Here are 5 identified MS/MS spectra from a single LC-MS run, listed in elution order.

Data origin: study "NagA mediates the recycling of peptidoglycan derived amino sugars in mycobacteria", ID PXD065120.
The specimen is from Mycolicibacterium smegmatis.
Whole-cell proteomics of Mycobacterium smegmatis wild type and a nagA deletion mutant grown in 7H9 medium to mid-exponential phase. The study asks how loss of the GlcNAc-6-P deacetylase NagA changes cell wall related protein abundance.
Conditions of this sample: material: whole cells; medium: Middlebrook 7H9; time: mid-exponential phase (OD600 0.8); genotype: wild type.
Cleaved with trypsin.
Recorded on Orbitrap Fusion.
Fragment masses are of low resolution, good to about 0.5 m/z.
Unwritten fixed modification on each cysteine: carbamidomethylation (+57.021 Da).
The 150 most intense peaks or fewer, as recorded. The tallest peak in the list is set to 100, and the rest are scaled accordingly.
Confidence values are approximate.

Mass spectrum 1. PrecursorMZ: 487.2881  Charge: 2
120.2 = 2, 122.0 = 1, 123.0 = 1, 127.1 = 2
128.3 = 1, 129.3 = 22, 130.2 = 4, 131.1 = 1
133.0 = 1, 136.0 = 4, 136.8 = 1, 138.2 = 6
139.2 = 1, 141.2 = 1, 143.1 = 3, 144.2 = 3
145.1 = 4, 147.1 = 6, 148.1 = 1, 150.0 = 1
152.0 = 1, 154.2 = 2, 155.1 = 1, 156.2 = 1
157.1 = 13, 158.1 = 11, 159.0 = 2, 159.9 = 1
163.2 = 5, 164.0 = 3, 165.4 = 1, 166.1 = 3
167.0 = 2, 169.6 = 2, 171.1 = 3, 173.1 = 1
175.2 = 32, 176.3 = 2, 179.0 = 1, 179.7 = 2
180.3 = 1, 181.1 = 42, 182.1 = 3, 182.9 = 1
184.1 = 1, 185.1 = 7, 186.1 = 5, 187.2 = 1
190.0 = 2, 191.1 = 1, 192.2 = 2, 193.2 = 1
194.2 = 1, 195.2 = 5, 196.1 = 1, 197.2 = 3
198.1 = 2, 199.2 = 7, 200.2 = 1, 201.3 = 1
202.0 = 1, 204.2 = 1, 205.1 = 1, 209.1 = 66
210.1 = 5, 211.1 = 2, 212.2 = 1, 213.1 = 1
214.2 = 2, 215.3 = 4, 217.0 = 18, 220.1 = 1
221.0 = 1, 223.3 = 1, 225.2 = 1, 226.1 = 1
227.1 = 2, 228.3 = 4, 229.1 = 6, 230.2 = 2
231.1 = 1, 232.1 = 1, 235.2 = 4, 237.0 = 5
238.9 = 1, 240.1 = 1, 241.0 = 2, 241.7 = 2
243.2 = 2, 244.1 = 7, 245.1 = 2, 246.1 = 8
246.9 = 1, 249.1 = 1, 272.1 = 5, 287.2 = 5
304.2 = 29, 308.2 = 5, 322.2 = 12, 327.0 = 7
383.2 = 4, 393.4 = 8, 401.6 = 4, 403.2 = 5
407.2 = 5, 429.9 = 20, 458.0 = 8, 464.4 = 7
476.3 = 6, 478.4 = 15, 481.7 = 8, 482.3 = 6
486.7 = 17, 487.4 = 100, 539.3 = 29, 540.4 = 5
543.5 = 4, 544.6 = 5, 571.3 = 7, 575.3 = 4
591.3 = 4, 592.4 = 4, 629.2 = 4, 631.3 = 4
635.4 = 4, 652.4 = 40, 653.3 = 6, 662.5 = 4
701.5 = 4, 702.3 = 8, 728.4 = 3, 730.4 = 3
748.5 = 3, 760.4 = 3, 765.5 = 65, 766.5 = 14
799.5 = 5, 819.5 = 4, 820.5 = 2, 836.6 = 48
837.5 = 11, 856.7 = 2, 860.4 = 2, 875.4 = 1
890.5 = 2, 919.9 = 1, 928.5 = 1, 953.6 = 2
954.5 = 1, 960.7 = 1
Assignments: 175.2 [y1 +R], 246.1 [y2 +A], 482.3 [y4 +HV], 539.3 [y5 +G], 652.4 [y6 +L], 327.0 [y6++], 765.5 [y7 +L], 836.6 [y8 +A], 209.1 [b2 +HA], 322.2 [b3 +L], 728.4 [b7], 799.5 [b8 +A], 157.1 [y1-H2O], 229.1 [y2-NH3], 635.4 [y6-NH3], 748.5 [y7-NH3], 819.5 [y8-NH3], 304.2 [b3-H2O], 181.1 [a2], 478.4 [prec-H2O++], 540.4 [y5 13C], 653.3 [y6 13C], 766.5 [y7 13C], 820.5 [y8-NH3 13C], 837.5 [y8 13C]
Proposed sequence: HALLGHVAR
Confidence in the match: secure
Competing matches: n/a
Protein: FMN-binding negative transcriptional regulator (MSMEI_0525, I7G1Z5)
Location: 48-56

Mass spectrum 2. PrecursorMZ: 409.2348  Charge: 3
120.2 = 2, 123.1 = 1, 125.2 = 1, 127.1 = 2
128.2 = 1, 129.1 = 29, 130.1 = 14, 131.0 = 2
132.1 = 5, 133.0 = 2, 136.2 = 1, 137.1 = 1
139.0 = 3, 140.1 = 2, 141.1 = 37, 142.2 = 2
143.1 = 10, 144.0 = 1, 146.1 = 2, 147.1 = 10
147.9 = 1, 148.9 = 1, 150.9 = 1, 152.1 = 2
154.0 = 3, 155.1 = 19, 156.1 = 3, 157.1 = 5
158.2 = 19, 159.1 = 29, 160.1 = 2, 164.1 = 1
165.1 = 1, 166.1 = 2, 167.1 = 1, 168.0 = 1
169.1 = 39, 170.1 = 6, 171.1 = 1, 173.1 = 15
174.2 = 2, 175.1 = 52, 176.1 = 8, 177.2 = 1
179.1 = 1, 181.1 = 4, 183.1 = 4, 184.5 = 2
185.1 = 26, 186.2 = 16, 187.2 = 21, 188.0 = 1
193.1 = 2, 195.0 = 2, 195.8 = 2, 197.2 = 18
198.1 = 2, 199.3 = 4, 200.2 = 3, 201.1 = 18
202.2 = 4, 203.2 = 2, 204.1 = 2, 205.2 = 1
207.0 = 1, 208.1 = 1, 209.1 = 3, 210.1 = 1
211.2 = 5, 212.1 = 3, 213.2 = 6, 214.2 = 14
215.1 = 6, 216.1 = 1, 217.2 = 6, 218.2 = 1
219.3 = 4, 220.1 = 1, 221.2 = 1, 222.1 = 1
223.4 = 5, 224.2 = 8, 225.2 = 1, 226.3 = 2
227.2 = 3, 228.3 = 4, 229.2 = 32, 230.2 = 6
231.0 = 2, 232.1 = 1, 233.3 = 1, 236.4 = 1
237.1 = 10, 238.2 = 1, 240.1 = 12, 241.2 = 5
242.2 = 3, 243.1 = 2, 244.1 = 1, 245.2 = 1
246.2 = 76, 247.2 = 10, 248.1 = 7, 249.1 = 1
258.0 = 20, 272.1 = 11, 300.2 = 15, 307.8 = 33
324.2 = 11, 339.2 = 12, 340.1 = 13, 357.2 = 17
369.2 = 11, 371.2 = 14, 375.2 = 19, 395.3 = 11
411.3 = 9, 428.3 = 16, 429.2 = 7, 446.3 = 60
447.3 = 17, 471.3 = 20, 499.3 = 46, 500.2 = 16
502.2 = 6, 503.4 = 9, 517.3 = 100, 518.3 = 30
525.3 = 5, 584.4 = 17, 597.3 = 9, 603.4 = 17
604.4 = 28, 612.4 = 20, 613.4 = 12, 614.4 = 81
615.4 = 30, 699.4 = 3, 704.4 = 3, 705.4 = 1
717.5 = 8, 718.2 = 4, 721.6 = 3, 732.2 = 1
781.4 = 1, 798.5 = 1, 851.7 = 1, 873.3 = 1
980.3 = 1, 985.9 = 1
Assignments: 175.1 [y1 +R], 246.2 [y2 +A], 375.2 [y3 +E], 446.3 [y4 +A], 517.3 [y5 +A], 614.4 [y6 +P], 307.8 [y6++], 357.2 [b3 +KLD], 428.3 [b4 +A], 499.3 [b5 +A], 612.4 [b6 +L], 157.1 [y1-H2O], 229.2 [y2-NH3], 597.3 [y6-NH3], 339.2 [b3-H2O], 214.2 [a2], 471.3 [a5], 447.3 [y4 13C], 518.3 [y5 13C], 615.4 [y6 13C]
Proposed sequence: KLDAALPAAEAR
Confidence in the match: secure
Competing matches: n/a
Protein: Chaperone protein ClpB (clpB, I7G296)
Location: 513-524

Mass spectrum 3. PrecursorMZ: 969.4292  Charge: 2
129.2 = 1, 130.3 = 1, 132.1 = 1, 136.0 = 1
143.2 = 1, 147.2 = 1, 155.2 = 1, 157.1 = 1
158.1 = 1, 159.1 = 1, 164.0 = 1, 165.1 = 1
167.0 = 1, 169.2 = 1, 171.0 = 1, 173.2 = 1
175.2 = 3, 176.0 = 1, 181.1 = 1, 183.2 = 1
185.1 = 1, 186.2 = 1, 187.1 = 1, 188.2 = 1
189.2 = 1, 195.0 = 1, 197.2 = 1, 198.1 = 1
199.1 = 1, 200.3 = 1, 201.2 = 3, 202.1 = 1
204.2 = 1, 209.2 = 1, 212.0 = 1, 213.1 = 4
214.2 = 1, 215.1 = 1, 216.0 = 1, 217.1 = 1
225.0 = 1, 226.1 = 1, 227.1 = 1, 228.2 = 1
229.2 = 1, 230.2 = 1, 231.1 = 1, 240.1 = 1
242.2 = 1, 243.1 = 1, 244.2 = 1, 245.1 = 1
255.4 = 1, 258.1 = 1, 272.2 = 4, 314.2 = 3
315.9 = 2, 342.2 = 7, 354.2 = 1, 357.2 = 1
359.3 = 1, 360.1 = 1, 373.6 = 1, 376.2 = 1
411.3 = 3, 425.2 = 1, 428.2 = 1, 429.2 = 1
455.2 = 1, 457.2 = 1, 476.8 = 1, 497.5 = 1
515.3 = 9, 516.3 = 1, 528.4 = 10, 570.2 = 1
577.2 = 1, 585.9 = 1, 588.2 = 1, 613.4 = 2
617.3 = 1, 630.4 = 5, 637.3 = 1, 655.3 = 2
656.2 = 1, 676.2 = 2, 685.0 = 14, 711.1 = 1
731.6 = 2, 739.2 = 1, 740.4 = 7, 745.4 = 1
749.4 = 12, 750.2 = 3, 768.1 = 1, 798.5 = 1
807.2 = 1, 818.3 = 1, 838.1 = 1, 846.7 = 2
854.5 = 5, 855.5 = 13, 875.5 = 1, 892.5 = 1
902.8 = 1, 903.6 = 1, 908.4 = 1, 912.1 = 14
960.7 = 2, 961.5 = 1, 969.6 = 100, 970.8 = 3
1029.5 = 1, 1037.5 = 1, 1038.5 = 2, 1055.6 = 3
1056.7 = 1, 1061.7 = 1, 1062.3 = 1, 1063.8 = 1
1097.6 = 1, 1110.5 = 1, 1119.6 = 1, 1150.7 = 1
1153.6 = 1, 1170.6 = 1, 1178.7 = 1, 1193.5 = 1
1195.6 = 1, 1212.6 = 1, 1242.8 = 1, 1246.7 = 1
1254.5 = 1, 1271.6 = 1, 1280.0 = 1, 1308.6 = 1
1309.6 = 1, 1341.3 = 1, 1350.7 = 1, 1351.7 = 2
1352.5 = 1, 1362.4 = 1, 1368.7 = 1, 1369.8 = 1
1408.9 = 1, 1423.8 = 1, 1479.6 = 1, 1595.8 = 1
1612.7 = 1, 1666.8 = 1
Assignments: 175.2 [y1 +R], 272.2 [y2 +P], 428.2 [y3 +R], 515.3 [y4 +S], 630.4 [y5 +D], 745.4 [y6 +D], 892.5 [y7 +F], 1055.6 [y8 +Y], 528.4 [y8++], 1170.6 [y9 +D], 585.9 [y9++], 1271.6 [y10 +T], 1368.7 [y11 +P], 685.0 [y11++], 749.4 [y12++ +E], 807.2 [y13++ +D], 855.5 [y14++ +P], 912.1 [y15++ +L], 229.2 [b2 +DL], 570.2 [b5 +PDE], 1193.5 [b10], 1308.6 [b11 +D], 157.1 [y1-H2O], 411.3 [y3-NH3], 613.4 [y5-NH3], 875.5 [y7-NH3], 1037.5 [y8-H2O], 1038.5 [y8-NH3], 1153.6 [y9-NH3], 1350.7 [y11-H2O], 1351.7 [y11-NH3], 1479.6 [y12-H2O], 1595.8 [y13-NH3], 201.2 [a2], 960.7 [prec-H2O++], 136.0 [Imm-Y], 516.3 [y4 13C], 1056.7 [y8 13C], 1309.6 [b11 13C], 1352.5 [y11-NH3 13C], 1369.8 [y11 13C]
Proposed sequence: DLPDEPTDYFDDSRPR
Confidence in the match: secure
Competing matches: n/a
Protein: Proteasome-associated ATPase (mpa, A0QZ54)
Location: 201-216

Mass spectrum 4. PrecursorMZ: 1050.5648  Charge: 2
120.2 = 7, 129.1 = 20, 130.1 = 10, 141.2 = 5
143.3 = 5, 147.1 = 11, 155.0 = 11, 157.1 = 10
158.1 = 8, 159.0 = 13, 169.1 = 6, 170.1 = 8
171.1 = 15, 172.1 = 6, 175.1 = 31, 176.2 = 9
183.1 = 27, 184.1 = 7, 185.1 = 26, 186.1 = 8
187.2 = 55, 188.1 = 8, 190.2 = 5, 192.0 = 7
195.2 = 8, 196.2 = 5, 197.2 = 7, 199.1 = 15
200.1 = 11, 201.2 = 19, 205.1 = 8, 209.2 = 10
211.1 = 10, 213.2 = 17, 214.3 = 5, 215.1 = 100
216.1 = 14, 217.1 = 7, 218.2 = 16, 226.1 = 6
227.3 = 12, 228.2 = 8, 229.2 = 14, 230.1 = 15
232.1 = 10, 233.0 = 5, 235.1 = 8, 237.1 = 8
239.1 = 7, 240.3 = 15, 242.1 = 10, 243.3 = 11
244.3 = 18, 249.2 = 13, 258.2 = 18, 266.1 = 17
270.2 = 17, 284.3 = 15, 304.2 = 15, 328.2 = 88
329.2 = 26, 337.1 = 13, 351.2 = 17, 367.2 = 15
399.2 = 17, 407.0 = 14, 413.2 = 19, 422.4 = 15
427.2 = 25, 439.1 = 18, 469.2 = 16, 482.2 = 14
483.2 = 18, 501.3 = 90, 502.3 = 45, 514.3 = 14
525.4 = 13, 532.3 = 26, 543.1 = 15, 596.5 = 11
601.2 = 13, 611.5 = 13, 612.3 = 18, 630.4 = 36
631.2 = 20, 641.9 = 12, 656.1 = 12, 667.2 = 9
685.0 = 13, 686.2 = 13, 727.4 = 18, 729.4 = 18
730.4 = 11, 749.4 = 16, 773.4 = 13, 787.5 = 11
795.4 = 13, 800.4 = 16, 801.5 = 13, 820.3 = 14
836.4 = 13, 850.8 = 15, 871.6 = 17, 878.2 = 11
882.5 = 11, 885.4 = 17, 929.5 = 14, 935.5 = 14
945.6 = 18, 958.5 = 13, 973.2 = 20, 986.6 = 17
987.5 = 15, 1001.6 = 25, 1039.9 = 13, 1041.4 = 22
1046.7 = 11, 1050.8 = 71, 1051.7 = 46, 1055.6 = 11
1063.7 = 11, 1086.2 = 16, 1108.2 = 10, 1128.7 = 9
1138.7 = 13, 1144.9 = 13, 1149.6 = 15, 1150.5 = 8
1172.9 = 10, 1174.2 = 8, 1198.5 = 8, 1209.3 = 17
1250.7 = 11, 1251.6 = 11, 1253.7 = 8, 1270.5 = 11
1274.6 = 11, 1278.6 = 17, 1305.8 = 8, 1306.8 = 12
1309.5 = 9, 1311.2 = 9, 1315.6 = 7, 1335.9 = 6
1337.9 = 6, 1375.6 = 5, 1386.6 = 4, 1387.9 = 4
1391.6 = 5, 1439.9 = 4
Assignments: 147.1 [y1 +K], 218.2 [y2 +A], 501.3 [y5 +PSV], 630.4 [y6 +E], 729.4 [y7 +V], 800.4 [y8 +A], 871.6 [y9 +A], 986.6 [y10 +D], 1149.6 [y11 +Y], 215.1 [b2 +TL], 328.2 [b3 +L], 427.2 [b4 +V], 129.1 [y1-H2O], 612.3 [y6-H2O], 197.2 [b2-H2O], 187.2 [a2], 730.4 [y7 13C], 1150.5 [y11 13C]
Proposed sequence: TLLVEGPIQYDAAVEPSVAK
Confidence in the match: secure
Competing matches: n/a
Protein: Phosphate acetyltransferase (pta, I7FWZ7)
Location: 596-615

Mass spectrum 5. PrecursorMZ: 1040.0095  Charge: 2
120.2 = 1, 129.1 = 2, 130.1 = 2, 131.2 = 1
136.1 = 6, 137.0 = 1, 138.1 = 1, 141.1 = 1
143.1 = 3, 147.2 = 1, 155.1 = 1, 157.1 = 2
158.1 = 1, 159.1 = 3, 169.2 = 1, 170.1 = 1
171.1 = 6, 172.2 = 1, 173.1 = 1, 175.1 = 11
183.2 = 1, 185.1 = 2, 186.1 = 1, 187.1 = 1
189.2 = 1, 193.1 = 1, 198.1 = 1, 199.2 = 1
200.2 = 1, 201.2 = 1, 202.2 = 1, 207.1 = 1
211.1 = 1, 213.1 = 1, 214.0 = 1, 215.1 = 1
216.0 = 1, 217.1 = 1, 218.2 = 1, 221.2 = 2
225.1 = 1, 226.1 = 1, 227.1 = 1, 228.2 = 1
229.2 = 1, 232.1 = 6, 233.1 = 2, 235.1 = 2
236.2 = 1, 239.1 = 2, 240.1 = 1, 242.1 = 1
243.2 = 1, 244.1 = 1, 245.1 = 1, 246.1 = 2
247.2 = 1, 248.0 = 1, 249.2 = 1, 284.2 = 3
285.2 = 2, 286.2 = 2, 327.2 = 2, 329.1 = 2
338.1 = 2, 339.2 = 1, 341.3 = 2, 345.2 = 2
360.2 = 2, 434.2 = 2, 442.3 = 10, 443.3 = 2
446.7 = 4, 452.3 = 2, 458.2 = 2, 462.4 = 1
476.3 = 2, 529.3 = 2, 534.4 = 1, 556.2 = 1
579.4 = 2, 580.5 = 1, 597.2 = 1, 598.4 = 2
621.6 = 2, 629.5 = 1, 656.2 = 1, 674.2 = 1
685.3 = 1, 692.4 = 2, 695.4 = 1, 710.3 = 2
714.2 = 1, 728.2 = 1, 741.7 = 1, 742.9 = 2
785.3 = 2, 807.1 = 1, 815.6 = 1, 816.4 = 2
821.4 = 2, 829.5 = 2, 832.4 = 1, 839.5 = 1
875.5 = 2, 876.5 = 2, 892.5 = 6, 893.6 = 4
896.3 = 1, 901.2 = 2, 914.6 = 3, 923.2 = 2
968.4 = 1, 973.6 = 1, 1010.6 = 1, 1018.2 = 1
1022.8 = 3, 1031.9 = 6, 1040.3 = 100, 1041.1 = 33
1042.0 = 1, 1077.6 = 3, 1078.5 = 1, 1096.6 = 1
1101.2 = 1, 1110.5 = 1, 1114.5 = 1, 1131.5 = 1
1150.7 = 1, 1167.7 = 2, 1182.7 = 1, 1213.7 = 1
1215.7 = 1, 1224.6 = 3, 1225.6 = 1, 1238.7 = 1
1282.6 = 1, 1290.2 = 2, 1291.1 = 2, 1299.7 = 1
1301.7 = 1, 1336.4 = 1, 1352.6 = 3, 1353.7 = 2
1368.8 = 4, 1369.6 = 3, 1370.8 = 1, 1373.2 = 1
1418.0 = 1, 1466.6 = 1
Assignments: 175.1 [y1 +R], 345.2 [y3 +AV], 442.3 [y4 +P], 598.4 [y5 +R], 892.5 [y7 +YM], 815.6 [y13++], 923.2 [y16++ +GGT], 235.1 [b2 +AY], 597.2 [b6], 710.3 [b7 +L], 157.1 [y1-H2O], 327.2 [y3-H2O], 875.5 [y7-NH3], 579.4 [b6-H2O], 692.4 [b7-H2O], 821.4 [b8-NH3], 968.4 [b9-NH3], 207.1 [a2], 1031.9 [prec-NH3++], 120.2 [Imm-F], 136.1 [Imm-Y], 443.3 [y4 13C], 893.6 [y7 13C]
Proposed sequence: AYGGTFLQFSDYMRPAVR
Confidence in the match: secure
Competing matches: n/a
Protein: Transketolase (tkt, A0QWY0)
Location: 459-476